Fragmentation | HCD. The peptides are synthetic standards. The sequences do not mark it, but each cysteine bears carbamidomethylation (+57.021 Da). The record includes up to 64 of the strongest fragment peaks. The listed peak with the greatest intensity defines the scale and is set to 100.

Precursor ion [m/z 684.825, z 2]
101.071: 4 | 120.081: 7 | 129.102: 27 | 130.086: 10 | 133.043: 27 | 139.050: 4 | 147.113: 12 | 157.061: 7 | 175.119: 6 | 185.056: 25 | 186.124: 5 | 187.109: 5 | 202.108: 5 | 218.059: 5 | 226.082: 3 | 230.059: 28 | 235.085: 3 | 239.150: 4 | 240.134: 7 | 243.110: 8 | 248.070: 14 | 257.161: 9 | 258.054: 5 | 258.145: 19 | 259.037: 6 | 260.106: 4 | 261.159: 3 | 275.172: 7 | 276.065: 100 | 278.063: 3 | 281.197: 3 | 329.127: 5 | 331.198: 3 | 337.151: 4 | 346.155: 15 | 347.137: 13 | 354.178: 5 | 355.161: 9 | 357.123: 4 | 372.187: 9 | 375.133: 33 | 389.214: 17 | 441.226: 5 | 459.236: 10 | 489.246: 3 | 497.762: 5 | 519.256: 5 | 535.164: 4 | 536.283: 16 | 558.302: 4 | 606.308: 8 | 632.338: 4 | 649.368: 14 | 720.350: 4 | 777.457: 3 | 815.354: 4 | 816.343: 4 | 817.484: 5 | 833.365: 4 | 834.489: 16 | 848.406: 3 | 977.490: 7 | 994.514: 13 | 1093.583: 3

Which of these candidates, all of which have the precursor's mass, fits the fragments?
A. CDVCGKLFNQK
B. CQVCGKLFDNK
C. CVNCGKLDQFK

A fits best.

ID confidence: very high
Annotated peaks: 101.071 is Imm-Q, 120.081 is Imm-F, 129.102 is y_1-H2O, 130.086 is y_1-NH3, 133.043 is a_1, 147.113 is y_1, 186.124 is int. GK, 218.059 is int. CG, 243.110 is int. NQ, 248.070 is a_2, 257.161 is y_2-H2O, 258.054 is b_2-H2O, 258.145 is y_2-NH3, 260.106 is int. VC, 261.159 is int. LF, 275.172 is y_2, 276.065 is b_2, 346.155 is int. CGK, 347.137 is a_3, 357.123 is b_3-H2O, 372.187 is y_3-NH3, 375.133 is b_3, 389.214 is y_3, 459.236 is int. CGKL, 489.246 is y_8-NH3++, 497.762 is y_8++, 519.256 is y_4-NH3, 535.164 is b_4, 536.283 is y_4, 632.338 is y_5-NH3, 649.368 is y_5, 777.457 is y_6, 815.354 is b_7-H2O, 816.343 is b_7-NH3, 833.365 is b_7, 834.489 is y_7, 977.490 is y_8-NH3, 994.514 is y_8, 1093.583 is y_9